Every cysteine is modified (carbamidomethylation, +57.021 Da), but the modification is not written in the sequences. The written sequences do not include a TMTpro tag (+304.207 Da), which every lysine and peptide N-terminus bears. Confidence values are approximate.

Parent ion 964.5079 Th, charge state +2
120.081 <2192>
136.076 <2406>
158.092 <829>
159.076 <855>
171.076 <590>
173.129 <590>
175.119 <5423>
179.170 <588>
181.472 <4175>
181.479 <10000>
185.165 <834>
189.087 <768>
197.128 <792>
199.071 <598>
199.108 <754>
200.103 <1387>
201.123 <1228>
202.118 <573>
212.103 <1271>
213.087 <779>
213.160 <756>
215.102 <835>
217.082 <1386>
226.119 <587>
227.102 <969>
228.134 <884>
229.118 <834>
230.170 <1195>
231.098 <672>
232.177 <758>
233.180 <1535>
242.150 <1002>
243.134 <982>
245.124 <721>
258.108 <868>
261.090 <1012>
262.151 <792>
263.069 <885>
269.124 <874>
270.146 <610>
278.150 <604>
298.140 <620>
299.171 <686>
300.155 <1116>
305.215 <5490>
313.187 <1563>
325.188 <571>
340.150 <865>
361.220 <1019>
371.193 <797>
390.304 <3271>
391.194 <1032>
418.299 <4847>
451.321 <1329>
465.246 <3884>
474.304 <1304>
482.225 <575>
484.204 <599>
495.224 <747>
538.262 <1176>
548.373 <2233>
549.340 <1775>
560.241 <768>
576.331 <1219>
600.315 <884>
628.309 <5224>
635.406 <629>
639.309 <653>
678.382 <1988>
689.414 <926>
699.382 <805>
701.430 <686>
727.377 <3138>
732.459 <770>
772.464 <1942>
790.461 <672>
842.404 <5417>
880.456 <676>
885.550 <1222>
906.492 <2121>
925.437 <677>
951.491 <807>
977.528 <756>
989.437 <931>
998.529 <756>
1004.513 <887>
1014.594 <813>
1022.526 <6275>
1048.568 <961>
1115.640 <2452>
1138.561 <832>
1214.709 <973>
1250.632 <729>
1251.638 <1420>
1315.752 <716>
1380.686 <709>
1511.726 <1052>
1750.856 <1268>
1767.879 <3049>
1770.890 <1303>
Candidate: LMELDAAIQTFSER
Certainty: high, 98%
Other contenders: none in contention
PTMs: only the fixed ones
Chemical formula: C78[13C]7H139N19[15N]2O27S
Precursor error: -1.7 ppm
Cleavages seen: 10 of 13
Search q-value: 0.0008
Source protein: Nesprin-1 (Syne1, Q6ZWR6)
Precursor neutral mass: 1927.001 Da
Fragment annotation:
immonium F: 120.08
y1-NH3: 158.09
y1: 175.12
int DAA: 258.11
int LDA: 300.16
tag ion: 305.22
int AIQ: 313.19
int LDAA: 371.19
a1: 390.30
y3: 391.19
b1: 418.30
y4: 538.26
b2: 549.34
y5: 639.31
b3: 678.38
y7: 880.46
b5: 906.49
y8: 951.49
b6: 977.53
y9-H2O: 1004.51
y9: 1022.53
b7: 1048.57
y11: 1250.63

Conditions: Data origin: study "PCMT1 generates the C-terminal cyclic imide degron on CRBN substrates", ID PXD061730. The study covers Homo sapiens and Mus musculus. The sample: run type: fraction series; material: hippocampus; tmt channels: wild type and Crbn knockout mice (4 each); fraction: 14. Protein cleavage by trypsin. Note that the data were acquired on Orbitrap Eclipse with HCD fragmentation.